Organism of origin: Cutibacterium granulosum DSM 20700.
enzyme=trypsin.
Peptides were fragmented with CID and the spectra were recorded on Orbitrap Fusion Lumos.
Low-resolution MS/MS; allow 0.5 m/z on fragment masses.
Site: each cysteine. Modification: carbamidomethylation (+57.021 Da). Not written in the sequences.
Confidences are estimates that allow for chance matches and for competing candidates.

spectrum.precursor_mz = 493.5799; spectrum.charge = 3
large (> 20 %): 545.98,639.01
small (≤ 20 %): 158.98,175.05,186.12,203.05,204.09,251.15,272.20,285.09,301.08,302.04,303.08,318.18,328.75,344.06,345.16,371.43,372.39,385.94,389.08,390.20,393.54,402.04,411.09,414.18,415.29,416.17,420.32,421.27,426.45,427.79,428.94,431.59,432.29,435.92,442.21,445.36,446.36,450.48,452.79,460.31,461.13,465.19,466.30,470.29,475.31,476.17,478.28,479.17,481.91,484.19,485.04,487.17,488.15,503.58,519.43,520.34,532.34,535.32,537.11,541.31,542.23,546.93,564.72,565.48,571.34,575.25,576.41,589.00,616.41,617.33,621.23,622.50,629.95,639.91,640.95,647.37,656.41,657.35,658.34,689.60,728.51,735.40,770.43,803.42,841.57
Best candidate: AMWVSTFHSSAVR
Est. probability: 0.99
Molecular formula: C66H99N19O18S
Calculated mass: 1477.7136 Da
Precursor mass error: +2.9 ppm
Matched intensity: 55%
Bond coverage: 6 of 12
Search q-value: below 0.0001
Protein: ATP-dependent DNA helicase (L860_01695, A0A9X5LUV9)
Residues: 154-166
Taxon: Cutibacterium granulosum
Residues whose order the peaks leave open: A1-M2, V4-S5, T6-F7, H8-S9, S10-V12
What each peak is:
y11++ 639.01
y10++ 545.98
y1 175.05
b2 203.05
b3 389.08
y11+++ 426.45
b3 iso1 390.20
y8++ 452.79
imm. W 158.98
y6++ 328.75
y6 656.41
y4 432.29
b5 575.25